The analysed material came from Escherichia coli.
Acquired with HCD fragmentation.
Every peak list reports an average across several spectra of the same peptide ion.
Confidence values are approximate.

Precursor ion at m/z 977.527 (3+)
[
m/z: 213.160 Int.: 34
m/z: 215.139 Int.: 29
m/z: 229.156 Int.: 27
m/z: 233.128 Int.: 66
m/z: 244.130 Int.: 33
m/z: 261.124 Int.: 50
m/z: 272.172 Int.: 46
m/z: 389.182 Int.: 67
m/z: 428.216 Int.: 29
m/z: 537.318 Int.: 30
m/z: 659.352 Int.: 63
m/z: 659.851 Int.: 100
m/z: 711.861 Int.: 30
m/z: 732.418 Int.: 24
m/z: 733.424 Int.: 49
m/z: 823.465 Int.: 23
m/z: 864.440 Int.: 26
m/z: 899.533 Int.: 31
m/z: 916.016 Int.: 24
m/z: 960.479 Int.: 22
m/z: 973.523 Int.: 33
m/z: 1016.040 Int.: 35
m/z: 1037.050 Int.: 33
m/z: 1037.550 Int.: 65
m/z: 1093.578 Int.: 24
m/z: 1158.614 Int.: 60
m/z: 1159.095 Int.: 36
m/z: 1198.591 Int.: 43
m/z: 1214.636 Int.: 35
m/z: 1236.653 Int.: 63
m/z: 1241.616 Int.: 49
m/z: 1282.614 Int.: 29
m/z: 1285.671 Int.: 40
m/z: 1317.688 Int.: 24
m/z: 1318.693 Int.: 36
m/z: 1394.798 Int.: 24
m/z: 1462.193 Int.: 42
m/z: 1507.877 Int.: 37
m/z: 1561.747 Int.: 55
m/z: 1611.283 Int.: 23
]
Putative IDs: {"ALIMAPTR[Deamidated]ELAVQIHADAEPLAEATGLK": "55%"}
Ion assignments:
| m/z | ion |
|---|---|
| 711.861 | y14++ |
| 823.465 | b15++ |
| 899.533 | y9 |
| 1158.614 | y22-H2O++ |
| 1214.636 | y12 |
| 1285.671 | y13 |